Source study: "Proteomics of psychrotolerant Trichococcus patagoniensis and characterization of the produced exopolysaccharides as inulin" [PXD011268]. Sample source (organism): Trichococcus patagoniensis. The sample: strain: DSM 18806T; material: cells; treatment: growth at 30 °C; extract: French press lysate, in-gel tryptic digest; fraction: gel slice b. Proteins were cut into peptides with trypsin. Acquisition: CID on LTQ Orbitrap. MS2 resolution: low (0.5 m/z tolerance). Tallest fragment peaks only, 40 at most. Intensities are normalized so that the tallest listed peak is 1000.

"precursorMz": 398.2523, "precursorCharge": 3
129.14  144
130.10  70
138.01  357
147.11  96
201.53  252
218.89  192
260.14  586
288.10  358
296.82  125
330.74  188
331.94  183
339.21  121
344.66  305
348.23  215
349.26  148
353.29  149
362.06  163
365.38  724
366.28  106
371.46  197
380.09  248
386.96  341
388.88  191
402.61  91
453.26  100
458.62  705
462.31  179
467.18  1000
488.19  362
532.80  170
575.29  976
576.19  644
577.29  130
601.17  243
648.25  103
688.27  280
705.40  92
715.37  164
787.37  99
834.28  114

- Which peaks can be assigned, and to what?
  y1 (147.11), y2 (260.14), b5^2+ (296.82), b6^2+ (353.29), b3 (365.38), b3 M+1 (366.28), b7^2+ (402.61), b8^2+ (467.18), y4 (488.19), y9^2+ (532.80), y5 (601.17), b6 (705.40), y6 (715.37)

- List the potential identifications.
    KVHINIVEIK (99%)

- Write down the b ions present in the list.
  b3, b5, b6, b7 and b8.

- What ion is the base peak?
  That's b8^2+ at m/z 467.18, in other words the first 8 residues (KVHINIVE), charge 2+.

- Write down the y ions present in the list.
  y1, y2, y4, y5, y6 and y9.